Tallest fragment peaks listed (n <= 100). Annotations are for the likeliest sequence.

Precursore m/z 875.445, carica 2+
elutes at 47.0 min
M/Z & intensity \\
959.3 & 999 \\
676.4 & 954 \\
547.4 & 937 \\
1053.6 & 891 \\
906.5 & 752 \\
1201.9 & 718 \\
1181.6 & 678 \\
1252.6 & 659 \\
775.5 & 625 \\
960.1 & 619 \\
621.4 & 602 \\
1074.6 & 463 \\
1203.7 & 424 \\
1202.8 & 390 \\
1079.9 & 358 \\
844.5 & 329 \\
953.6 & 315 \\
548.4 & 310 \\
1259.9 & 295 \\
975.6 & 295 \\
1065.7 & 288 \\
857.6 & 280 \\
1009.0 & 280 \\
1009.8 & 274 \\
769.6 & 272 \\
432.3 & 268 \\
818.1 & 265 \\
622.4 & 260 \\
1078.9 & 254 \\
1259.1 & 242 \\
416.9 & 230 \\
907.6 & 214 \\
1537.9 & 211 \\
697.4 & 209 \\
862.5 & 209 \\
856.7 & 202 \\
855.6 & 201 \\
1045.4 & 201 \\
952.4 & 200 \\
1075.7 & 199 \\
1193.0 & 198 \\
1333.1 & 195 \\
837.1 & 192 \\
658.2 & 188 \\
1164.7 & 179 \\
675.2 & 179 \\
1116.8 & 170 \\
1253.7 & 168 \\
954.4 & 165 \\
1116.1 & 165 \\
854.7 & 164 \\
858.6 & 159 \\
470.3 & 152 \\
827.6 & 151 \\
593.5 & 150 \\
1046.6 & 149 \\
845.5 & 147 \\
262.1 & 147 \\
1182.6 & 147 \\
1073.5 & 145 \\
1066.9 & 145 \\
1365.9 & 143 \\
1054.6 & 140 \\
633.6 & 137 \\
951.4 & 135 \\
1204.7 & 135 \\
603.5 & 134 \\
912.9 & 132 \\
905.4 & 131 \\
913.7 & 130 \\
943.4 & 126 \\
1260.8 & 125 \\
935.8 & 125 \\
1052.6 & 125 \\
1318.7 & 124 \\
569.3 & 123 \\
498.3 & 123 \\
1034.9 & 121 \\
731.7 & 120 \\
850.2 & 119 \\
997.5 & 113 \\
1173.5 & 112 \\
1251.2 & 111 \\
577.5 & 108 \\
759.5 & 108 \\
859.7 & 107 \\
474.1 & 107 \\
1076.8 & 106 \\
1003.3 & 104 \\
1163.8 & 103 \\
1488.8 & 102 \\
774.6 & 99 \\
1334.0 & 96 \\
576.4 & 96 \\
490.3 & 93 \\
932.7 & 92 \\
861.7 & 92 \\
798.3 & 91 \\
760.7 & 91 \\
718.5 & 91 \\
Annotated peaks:
ion	m/z
y2	262.1
y4	432.3
y5	547.4
y6	676.4
y7	775.5
y8	906.5
y9	1053.6
y10	1181.6
y11	1252.6
y12	1365.9
y14	1537.9
y14²⁺	769.6
b5	498.3
b6	569.3
b7	697.4
b8	844.5
b9	975.6
b10	1074.6
b11	1203.7
b12	1318.7
b14	1488.8
a5	470.3
y5+i	548.4
b8+i	845.5
y8+i	907.6
y9+i	1054.6
b10+i	1075.7
y10+i	1182.6
b11+i	1204.7
y11+i	1253.7
Possible sequences:
1. IVGDLAQFMVQ(deam)N(deam)GLSR | 99%
Formula: C76H124N20O25S
Matched intensity: 43%
Organism: Homo sapiens
Measured neutral mass: 1748.875 Da

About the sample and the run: The sample was prepared from Homo sapiens. Proteins were digested with trypsin. Fragment masses are of low resolution, good to about 0.5 m/z.